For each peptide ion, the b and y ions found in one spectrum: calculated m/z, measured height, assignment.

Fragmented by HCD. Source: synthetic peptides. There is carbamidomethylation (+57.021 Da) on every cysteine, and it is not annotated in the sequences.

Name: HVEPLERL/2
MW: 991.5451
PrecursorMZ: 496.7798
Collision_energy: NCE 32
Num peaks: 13
132.102 2 y1
237.135 57 b2
288.203 7 y2
314.195 2 y5²⁺
366.177 11 b3
417.246 3 y3
431.233 4 b7²⁺
530.330 1 y4
576.314 2 b5
627.382 78 y5
705.357 2 b6
756.425 100 y6
855.493 61 y7

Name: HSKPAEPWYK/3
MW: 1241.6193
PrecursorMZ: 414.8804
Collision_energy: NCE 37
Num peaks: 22
147.113 66 y1
177.100 2 b3²⁺
225.098 90 b2
225.627 6 b4²⁺
261.145 5 b5²⁺
297.158 21 y4²⁺
310.176 100 y2
325.666 7 b6²⁺
353.193 25 b3
374.193 25 b7²⁺
445.724 4 y7²⁺
450.246 3 b4
467.233 2 b8²⁺
496.255 38 y3
521.283 8 b5
553.287 5 y9²⁺
593.308 47 y4
650.326 13 b6
722.351 2 y5
747.378 2 b7
793.388 5 y6
890.441 5 y7

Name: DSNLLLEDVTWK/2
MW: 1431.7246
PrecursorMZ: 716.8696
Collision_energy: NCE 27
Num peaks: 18
147.113 5 y1
203.066 4 b2
317.109 41 b3
333.192 10 y2
430.193 44 b4
434.240 15 y3
533.308 7 y4
543.277 19 b5
615.840 1 y10²⁺
648.335 14 y5
656.361 6 b6
777.378 42 y6
785.404 2 b7
890.462 100 y7
900.431 2 b8
1003.546 81 y8
1116.630 13 y9
1230.673 3 y10

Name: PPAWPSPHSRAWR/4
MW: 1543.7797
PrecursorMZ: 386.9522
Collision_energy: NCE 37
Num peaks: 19
175.119 86 y1
195.113 15 b2
266.150 41 b3
303.832 3 y7³⁺
338.188 24 y5²⁺
361.198 8 y2
406.717 53 y6²⁺
432.235 18 y3
452.229 100 b4
455.244 99 y7²⁺
498.760 34 y8²⁺
547.286 70 y9²⁺
549.282 3 b5
588.336 3 y4
640.326 11 y10²⁺
675.369 10 y5
675.844 7 y11²⁺
812.427 4 y6
909.480 3 y7

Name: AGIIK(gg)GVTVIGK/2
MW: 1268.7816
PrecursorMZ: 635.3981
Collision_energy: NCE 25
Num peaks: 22
147.113 4 y1
204.134 39 y2
242.150 35 b3
317.218 20 y3
355.234 14 b4
416.287 6 y4
458.285 10 y8²⁺
514.827 73 y9²⁺
517.334 15 y5
571.369 26 y10²⁺
597.372 50 b5
599.880 9 y11²⁺
616.403 6 y6
654.393 4 b6
673.424 100 y7
753.462 11 b7
854.509 5 b8
915.562 77 y8
953.578 20 b9
1028.646 24 y9
1066.662 35 b10
1123.683 4 b11

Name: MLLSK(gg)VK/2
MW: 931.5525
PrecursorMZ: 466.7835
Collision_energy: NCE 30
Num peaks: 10
147.113 3 y1
245.132 34 b2
246.181 4 y2
344.721 3 y5²⁺
358.216 3 b3
401.263 1 y6²⁺
488.319 9 y3
575.351 48 y4
688.435 100 y5
801.519 25 y6